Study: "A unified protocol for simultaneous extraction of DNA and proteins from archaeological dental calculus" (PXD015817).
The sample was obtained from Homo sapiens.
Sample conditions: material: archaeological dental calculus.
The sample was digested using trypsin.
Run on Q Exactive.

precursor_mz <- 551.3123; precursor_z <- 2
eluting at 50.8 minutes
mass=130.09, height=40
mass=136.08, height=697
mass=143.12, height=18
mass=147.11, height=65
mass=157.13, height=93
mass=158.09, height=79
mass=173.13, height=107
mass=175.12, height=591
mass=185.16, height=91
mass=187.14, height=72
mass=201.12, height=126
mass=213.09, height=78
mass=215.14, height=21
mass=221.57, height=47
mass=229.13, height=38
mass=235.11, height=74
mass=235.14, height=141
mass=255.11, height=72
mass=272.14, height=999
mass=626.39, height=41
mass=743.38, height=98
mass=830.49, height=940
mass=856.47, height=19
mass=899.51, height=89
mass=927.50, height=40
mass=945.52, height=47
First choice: RN[Deamidated]GFPVALAR (prob. 90%)
Elemental formula: C49H80N16O13 | Theoretical neutral mass: 1100.6091 Da | Mass error: +0.9 ppm | Matched intensity: 65% | Backbone bonds with an ion: 6 of 9 | Protein match: Myeloperoxidase (MPO, P05164) | Protein's organism: Homo sapiens | Order taken from the database: G3-F4, P5-A7
Fragment assignments: y1-NH3 158.09 | y1 175.12 | y2-NH3 229.13 | b2-NH3 255.11 | b2 272.14 | y6 626.39 | b7 743.38 | y8 830.49 | b8 856.47 | a9 899.51 | b9 927.50 | y9 945.52